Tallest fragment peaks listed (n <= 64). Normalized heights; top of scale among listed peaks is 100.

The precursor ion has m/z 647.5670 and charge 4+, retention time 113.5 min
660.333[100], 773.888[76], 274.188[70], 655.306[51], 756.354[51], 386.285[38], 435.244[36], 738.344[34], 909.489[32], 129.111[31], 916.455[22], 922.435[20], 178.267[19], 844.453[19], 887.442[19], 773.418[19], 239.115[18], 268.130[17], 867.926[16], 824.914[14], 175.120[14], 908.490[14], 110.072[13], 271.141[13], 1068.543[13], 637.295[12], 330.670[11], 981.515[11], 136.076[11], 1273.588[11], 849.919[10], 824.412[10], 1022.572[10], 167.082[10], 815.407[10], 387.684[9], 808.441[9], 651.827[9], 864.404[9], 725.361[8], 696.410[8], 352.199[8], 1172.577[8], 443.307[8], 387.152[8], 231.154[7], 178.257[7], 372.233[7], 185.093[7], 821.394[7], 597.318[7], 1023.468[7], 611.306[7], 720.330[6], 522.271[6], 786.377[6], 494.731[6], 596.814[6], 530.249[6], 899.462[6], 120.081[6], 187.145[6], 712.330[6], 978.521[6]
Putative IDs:
1. HTITSDTPSTPFSFSHAIPSSDVR, probability 0.99
Elemental formula: C113H171N31O39
Mass error: +1.5 ppm
Intensity explained: 63%
Bond coverage: 16 of 23
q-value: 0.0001
From protein: Carbamoyl-phosphate-synthetase protein (RHE_CH01519, Q2KA14)
Location: 321-344
Matched peaks:
110.072,imm H
120.081,imm F
167.082,internal-PS-H2O
175.120,y1
185.093,internal-PS
239.115,b2
274.188,y2
330.670,y6 2+
352.199,b3
387.152,internal-PSSD
522.271,b5-H2O
611.306,y17 3+
637.295,b6-H2O
651.827,y12 2+
655.306,b6
660.333,y6
725.361,y13 2+
738.344,b7-H2O
756.354,b7
773.418,y7
773.888,y14 2+
815.407,y15-H2O 2+
824.412,y15 2+
824.914,y15 2+ isotope
844.453,y8
867.926,y16 2+
916.455,y17 2+
922.435,b9-H2O
981.515,y9
1023.468,b10-H2O
1068.543,y10

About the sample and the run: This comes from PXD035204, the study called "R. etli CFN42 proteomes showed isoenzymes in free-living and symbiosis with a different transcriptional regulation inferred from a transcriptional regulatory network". Taxonomy: Rhizobium etli CFN 42. Conditions of this sample: strain: CFN42; material: free-living cells; setting: free-living culture; time: 6 h growth; medium: minimal medium with ammonium chloride and succinate. The peptides result from digestion with trypsin. Note that the data were acquired on LTQ with HCD fragmentation.